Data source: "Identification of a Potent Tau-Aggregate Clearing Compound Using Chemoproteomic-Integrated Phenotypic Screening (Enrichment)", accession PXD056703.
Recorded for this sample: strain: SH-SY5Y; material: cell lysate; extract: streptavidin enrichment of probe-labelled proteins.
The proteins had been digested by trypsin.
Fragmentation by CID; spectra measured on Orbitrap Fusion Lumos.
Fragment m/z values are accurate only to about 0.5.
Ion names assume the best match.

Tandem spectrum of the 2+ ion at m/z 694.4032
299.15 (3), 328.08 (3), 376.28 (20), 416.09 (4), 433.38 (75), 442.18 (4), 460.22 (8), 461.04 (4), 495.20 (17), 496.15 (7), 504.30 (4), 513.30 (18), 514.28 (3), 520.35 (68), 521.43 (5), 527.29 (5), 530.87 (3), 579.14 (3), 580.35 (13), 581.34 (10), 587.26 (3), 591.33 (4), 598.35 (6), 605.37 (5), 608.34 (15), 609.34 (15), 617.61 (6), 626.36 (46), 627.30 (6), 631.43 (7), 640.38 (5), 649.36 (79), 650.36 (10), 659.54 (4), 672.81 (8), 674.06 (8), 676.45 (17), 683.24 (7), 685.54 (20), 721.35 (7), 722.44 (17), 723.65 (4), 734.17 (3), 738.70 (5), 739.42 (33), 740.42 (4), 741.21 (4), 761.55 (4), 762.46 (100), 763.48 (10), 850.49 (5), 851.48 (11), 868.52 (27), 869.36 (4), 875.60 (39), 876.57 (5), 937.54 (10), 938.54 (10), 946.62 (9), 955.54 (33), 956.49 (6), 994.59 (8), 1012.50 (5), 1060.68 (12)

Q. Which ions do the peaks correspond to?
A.
y1 376.28
y2 433.38
y3 520.35
y4 649.36
y5 762.46
y6 875.60
y7 946.62
y8 1060.68
y8 2+ 530.87
y9 2+ 580.35
b3 328.08
b4 442.18
b5 513.30
b6 626.36
b7 739.42
b8 868.52
b9 955.54
b10 1012.50
y4-H2O 631.43
b5-H2O 495.20
b6-H2O 608.34
b7-H2O 721.35
b7-NH3 722.44
b8-H2O 850.49
b8-NH3 851.48
b9-H2O 937.54
b9-NH3 938.54
b10-H2O 994.59
a6 598.35
prec-H2O 2+ 685.54
b5-H2O isotope 496.15
b5 isotope 514.28
y3 isotope 521.43
b6 isotope 627.30
y4 isotope 650.36
b7 isotope 740.42
y5 isotope 763.48
b8 isotope 869.36
y6 isotope 876.57
b9 isotope 956.49

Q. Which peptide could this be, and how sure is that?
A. EVVNAIIESGK(tmt), probability 99%

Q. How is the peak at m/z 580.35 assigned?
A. At m/z 580.35 the ion is y9 2+, which denotes the last 9 residues (VNAIIESGK), charge 2+.

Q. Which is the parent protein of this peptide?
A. LanC-like protein 2 (LANCL2, Q9NS86), residues 226 to 236.